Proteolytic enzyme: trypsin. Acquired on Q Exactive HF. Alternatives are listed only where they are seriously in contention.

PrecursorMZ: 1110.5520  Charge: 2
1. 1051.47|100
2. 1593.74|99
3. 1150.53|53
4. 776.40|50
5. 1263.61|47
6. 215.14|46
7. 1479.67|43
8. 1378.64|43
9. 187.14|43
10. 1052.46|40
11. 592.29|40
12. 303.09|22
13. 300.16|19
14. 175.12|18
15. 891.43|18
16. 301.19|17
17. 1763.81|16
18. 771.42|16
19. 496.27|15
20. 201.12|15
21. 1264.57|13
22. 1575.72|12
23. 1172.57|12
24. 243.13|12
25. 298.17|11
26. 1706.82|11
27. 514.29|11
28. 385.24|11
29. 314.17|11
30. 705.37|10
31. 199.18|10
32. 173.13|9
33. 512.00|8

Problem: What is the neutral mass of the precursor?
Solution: It is 2219.089 Da, since (m/z − 1.00728) × 2 gives that value.

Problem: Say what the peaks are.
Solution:
| m/z | ion |
|---|---|
| 1051.47 | y9+ |
| 1593.74 | y14+ |
| 1150.53 | y10+ |
| 776.40 | y7+ |
| 1263.61 | y11+ |
| 215.14 | LE-CO internal |
| 1479.67 | y13+ |
| 1378.64 | y12+ |
| 592.29 | y5+ |
| 300.16 | DAI internal |
| 175.12 | y1+ |
| 891.43 | y8+ |
| 496.27 | b5-H2O+ |
| 201.12 | b2+ |
| 1575.72 | y14-H2O+ |
| 243.13 | LE internal |
| 1706.82 | y15+ |
| 514.29 | b5+ |
| 314.17 | LEA internal |
| 705.37 | y6+ |
| 173.13 | a2+ |

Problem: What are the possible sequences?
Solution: TVLEALNTDLVC[+57.0215]DAINTAMR
Est. probability: 0.99